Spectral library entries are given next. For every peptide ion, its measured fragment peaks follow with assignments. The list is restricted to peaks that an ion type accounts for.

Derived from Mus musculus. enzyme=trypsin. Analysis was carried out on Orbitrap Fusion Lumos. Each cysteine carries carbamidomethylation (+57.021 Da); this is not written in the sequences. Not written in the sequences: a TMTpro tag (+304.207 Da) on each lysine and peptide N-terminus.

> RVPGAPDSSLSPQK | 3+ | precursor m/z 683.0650
305.214,49 [cleaved tag]
451.320,100 [y_1]
461.315,14 [b_1]
473.283,41 [y_6-H2O++]
543.357,20 [b_2-NH3]
562.352,25 [y_2-NH3]
579.378,30 [y_2]
676.431,87 [y_3]
763.463,17 [y_4]
768.468,28 [b_5-NH3]
997.574,94 [b_7]
1084.607,25 [b_8]
1143.644,60 [a_9]
1153.629,14 [b_9-H2O]
1171.637,67 [b_9]
1256.725,52 [a_10]
1284.724,21 [b_10]
1343.759,32 [a_11]
1371.754,16 [b_11]
Match confidence: firm

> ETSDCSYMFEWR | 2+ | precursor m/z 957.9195
120.081,13 [immonium F]
136.075,36 [immonium Y]
158.092,14 [y_1-NH3]
159.091,17 [immonium W]
175.119,57 [y_1]
251.121,14 [int(MF-CO)]
277.118,9 [int(FE)]
279.116,8 [int(MF)]
305.214,21 [cleaved tag]
344.172,21 [y_2-NH3]
361.198,100 [y_2]
363.097,11 [int(SDC)]
382.143,8 [int(SYM)]
393.122,12 [int(CSY-H2O)]
406.262,10 [a_1]
408.158,8 [int(MFE)]
411.133,19 [int(CSY)]
434.257,34 [b_1]
535.306,9 [b_2]
620.279,8 [y_4-NH3]
622.334,9 [b_3]
737.363,16 [b_4]
768.347,12 [y_5]
931.412,11 [y_6]
966.416,13 [b_6-H2O]
984.425,13 [b_6]
1018.443,12 [y_7]
1119.493,10 [a_7]
1129.474,8 [b_7-H2O]
1147.491,14 [b_7]
1178.475,76 [y_8]
1380.540,11 [y_10]
1481.582,16 [y_11]
Match confidence: firm

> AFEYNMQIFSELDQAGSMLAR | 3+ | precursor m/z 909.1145
120.080,17 [immonium F]
136.075,24 [immonium Y]
175.119,19 [y_1]
217.081,5 [int(SE)]
217.097,4 [int(FS-H2O)]
229.129,3 [y_2-NH3]
235.107,3 [int(FS)]
242.149,4 [int(QI)]
244.092,4 [int(DQ)]
246.156,9 [y_2]
257.124,3 [int(QAG)]
260.106,8 [int(MQ)]
278.113,14 [int(YN)]
305.214,8 [cleaved tag]
315.128,4 [int(DQA)]
348.256,5 [a_1]
359.240,7 [y_3]
376.251,23 [b_1]
490.280,6 [y_4]
523.320,23 [b_2]
577.312,5 [y_5]
624.367,7 [a_3]
634.334,23 [y_6]
652.362,88 [b_3]
705.370,18 [y_7]
787.430,6 [a_4]
815.424,51 [b_4]
833.429,37 [y_8]
901.474,8 [a_5]
929.468,100 [b_5]
948.455,34 [y_9]
1032.517,5 [a_6]
1060.509,24 [b_6]
1061.532,32 [y_10]
1160.570,3 [a_7]
1171.545,6 [b_7-NH3]
1172.567,5 [y_11-H2O]
1188.569,44 [b_7]
1259.605,4 [y_12-H2O]
1277.615,29 [y_12]
1301.651,4 [b_8]
1424.682,34 [y_13]
1537.768,11 [y_14]
Match confidence: firm